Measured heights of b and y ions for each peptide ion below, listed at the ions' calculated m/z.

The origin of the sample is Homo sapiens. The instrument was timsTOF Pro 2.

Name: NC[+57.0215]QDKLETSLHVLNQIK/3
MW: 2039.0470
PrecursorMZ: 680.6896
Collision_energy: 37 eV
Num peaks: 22
275.08 65 b2
403.14 57 b3
426.26 100 y7^2
495.22 44 b8^2
518.17 30 b4
576.84 55 y10^2
615.38 50 y5
646.26 38 b5
663.81 48 b11^2
697.90 75 y12^2
713.34 61 b12^2
714.45 87 y6
759.35 36 b6
819.46 81 y14^2
826.91 46 b14^2
851.51 15 y7
883.49 56 y15^2
888.39 51 b7
890.94 40 b15^2
947.48 45 b16^2
1076.47 16 b9
1189.55 33 b10

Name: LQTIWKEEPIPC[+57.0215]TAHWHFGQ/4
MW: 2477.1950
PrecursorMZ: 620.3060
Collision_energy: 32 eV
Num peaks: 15
242.15 86 b2
343.20 38 b3
406.19 81 y6^2
488.23 62 y4
563.30 61 b9^2
572.24 61 y9^2
620.77 100 y10^2
674.30 39 y5
725.84 47 y12^2
811.36 54 y6
854.88 45 y14^2
882.40 26 y7
983.45 30 y8
1240.53 30 y10
1450.67 12 y12

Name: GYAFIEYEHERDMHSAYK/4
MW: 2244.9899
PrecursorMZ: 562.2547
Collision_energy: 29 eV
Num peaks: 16
292.13 27 b3
381.21 20 y3
468.25 41 y4
552.28 100 b5
568.76 33 y9^2
605.30 38 y5
637.29 51 y10^2
701.81 36 y11^2
736.34 28 y6
783.34 38 y12^2
847.86 68 y13^2
851.37 27 y7
904.41 39 y14^2
977.94 33 y15^2
1136.52 35 y9
1273.57 21 y10

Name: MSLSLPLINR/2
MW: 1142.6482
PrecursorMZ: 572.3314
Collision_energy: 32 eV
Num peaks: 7
402.25 9 y3
419.20 88 b4
612.38 79 y5
725.47 52 y6
812.50 100 y7
925.58 41 y8
1012.61 80 y9

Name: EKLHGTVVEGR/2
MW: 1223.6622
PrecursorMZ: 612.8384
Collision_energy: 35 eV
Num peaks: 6
371.23 59 b3
508.29 100 b4
660.37 62 y6
717.39 91 y7
854.45 57 y8
967.53 78 y9

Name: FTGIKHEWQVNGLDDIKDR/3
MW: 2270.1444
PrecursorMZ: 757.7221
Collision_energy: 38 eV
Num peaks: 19
381.19 60 y6^2
500.26 35 b8^2
531.32 50 y4
564.29 100 b9^2
613.82 48 b10^2
646.35 50 y5
761.38 49 y6
813.41 86 b14^2
813.43 65 b7
862.92 48 y14^2
870.92 94 b15^2
926.97 60 y15^2
927.46 85 b16^2
931.48 67 y8
999.50 38 b8
1012.02 72 y17^2
1045.53 50 y9
1127.56 81 b9
1272.65 41 y11

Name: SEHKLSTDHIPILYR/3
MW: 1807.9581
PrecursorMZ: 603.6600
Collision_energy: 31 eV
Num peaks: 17
217.08 23 b2
354.14 26 b3
482.24 23 b4
518.25 42 b9^2
564.35 16 y4
574.79 21 b10^2
595.32 7 b5
607.83 17 y10^2
661.40 100 y5
664.37 39 y11^2
682.35 16 b6
728.42 14 y12^2
736.40 32 b13^2
774.49 23 y6
898.43 29 b8
1035.49 3 b9
1148.57 10 b10